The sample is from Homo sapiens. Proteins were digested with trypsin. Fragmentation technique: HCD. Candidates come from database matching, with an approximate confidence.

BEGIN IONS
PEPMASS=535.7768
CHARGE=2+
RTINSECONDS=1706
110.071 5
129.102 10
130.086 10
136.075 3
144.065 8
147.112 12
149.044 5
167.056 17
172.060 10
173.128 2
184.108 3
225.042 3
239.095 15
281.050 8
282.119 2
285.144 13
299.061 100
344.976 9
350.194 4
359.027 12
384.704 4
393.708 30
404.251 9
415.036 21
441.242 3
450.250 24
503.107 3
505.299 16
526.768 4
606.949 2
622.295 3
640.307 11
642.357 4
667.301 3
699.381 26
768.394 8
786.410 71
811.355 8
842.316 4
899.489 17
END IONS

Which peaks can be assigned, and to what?
110.071	Imm-H
129.102	y1-H2O+
130.086	y1-NH3+
144.065	a1+
147.112	y1+
172.060	b1+
282.119	SGH internal
285.144	b2+
350.194	y7++
384.704	y8-H2O++
393.708	y8++
404.251	y4+
441.242	y9-H2O++
450.250	y9++
505.299	y5+
526.768	precursor-H2O++
642.357	y6+
667.301	b6+
699.381	y7+
768.394	y8-H2O+
786.410	y8+
811.355	b8+
899.489	y9+

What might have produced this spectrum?
(+42.01)-EISGHTSGIK
ID confidence: confident

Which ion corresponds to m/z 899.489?
m/z 899.489 is y9+: the last 9 residues (ISGHTSGIK), charge 1+.

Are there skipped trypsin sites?
No missed sites.

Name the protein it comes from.
Serine-threonine kinase receptor-associated protein (STRAP, Q9Y3F4), residues 138 to 147.

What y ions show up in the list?
y1, y4, y5, y6, y7, y8 and y9.